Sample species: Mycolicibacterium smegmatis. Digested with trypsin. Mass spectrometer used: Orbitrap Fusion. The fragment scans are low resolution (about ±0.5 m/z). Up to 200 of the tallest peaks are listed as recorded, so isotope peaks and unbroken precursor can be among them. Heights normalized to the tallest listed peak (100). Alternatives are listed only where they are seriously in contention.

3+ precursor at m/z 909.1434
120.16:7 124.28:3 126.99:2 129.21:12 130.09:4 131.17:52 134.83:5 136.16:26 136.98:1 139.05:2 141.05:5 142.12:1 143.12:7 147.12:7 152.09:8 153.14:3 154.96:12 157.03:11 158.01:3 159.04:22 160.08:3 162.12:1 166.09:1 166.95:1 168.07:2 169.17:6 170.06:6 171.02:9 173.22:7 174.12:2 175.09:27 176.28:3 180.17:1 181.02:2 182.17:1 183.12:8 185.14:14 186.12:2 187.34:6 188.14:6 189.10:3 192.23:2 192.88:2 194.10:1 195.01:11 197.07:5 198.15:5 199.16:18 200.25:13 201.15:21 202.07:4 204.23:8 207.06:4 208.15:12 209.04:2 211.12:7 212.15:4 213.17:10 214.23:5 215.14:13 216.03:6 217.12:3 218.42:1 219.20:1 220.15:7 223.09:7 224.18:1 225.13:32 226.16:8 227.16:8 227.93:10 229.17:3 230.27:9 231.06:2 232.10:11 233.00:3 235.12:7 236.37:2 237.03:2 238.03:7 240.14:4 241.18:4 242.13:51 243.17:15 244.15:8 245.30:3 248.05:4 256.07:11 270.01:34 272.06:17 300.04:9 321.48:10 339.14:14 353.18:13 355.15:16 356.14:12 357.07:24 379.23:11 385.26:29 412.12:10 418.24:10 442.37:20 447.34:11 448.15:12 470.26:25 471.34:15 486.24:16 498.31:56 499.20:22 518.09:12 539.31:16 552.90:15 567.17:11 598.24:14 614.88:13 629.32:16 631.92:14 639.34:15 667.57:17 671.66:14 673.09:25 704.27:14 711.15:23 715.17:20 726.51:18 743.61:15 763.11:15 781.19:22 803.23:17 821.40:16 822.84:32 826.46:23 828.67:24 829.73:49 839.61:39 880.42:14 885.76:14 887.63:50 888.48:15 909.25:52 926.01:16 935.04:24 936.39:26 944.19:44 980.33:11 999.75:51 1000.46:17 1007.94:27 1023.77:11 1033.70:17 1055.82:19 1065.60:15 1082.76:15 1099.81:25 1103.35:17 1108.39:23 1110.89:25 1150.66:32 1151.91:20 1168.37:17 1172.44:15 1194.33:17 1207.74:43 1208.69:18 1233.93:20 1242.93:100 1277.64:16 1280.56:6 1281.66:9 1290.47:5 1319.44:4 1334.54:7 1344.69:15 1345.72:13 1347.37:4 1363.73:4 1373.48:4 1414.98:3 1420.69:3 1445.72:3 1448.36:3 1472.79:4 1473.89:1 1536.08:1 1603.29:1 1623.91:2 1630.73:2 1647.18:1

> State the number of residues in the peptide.
26 residues in total.

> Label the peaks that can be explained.
y1 at 175.09, y3 at 385.26, y4 at 498.31, y6 at 726.51, y7 at 839.61, y10 at 1150.66, y11 at 1207.74, y12 at 1344.69, y14 at 1472.79, y16 2+ at 829.73, y17 2+ at 887.63, y19 2+ at 1007.94, y21 2+ at 1108.39, y23 2+ at 1194.33, y24 2+ at 1242.93, b2 at 242.13, b3 at 339.14, b6 at 598.24, b20 2+ at 1000.46, b2-NH3 at 225.13, b4-NH3 at 379.23, b14-H2O at 1363.73, b19-H2O 2+ or y18-H2O 2+ at 935.04, y18 2+ or b19 2+ at 944.19, y4 isotope at 499.20, y11 isotope at 1208.69, y12 isotope at 1345.72, y14 isotope at 1473.89

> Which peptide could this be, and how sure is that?
LQPGDSLQIDGEGAHGPVDLVELPIR
Chance of being right: 99%

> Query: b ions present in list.
b2, b3, b6 and b20.

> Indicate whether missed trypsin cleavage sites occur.
The peptide contains none.